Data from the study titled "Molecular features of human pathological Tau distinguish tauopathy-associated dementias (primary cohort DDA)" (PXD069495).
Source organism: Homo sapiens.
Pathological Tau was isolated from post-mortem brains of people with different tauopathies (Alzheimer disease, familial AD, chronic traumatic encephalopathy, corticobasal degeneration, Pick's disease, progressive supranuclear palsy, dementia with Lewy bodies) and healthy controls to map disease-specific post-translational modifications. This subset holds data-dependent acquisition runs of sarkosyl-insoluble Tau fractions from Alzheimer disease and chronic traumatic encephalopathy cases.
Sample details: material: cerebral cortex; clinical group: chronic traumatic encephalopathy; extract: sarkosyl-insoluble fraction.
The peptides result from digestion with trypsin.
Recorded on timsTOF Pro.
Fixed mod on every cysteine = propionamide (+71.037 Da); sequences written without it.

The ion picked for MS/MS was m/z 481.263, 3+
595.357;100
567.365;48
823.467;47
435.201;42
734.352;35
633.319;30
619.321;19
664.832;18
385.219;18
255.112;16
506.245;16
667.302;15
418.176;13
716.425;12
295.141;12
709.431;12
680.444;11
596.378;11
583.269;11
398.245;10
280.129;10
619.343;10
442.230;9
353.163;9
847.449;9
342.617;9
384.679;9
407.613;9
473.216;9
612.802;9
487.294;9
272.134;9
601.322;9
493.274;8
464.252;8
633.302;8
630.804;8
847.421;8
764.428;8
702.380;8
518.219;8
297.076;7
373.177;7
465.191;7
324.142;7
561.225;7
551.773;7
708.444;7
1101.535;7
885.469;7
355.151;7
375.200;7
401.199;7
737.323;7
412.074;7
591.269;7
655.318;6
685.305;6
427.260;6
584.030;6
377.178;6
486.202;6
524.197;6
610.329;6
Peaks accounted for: {"255.11": "b2-NH3", "272.13": "b2", "385.22": "b3", "418.18": "y3-NH3", "435.20": "y3", "473.22": "internal-IACN", "506.25": "y4", "595.36": "b5", "619.32": "y5", "680.44": "a6", "708.44": "b6", "734.35": "y6", "823.47": "b7", "847.42": "y7"}
Suggested sequence: DRLPLLDIACNK
Certainty: 0.99
Modified residues: only the fixed ones
Matched intensity: 42%
Species: Homo sapiens
Order taken from the database: D1-R2, P4-L5, C10-K12